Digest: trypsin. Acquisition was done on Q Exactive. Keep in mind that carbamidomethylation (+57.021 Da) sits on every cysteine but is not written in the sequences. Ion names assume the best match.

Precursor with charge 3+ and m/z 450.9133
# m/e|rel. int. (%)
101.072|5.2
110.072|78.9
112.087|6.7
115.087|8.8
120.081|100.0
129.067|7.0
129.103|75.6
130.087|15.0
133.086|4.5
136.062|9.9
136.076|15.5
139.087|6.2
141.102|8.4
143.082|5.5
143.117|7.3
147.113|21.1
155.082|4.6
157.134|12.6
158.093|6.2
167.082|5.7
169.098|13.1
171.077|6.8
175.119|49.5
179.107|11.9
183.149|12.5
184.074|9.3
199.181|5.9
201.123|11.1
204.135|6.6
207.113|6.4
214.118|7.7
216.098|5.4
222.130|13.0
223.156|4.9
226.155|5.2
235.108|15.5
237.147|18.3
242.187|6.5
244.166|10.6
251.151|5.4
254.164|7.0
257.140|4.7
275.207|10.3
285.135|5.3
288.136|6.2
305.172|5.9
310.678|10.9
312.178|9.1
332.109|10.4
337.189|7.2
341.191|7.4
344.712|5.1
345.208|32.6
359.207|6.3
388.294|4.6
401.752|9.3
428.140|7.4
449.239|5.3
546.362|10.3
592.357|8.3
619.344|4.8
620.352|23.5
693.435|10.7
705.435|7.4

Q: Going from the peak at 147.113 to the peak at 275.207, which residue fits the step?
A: Difference 128.094, in line with lysine (K) (residue mass 128.095).

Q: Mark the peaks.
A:
120.08,Imm-F
129.10,y1-H2O
130.09,y1-NH3
147.11,y1
214.12,b2
275.21,y2
332.11,TDD internal
388.29,y3
546.36,y5
693.44,y6

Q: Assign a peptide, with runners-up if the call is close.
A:
* VNTDDIFSALKK [99%]

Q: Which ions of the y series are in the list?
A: y1, y2, y3, y5 and y6.

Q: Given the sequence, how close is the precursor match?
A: That is an error of -0.7 ppm, since the calculated m/z is 450.9136.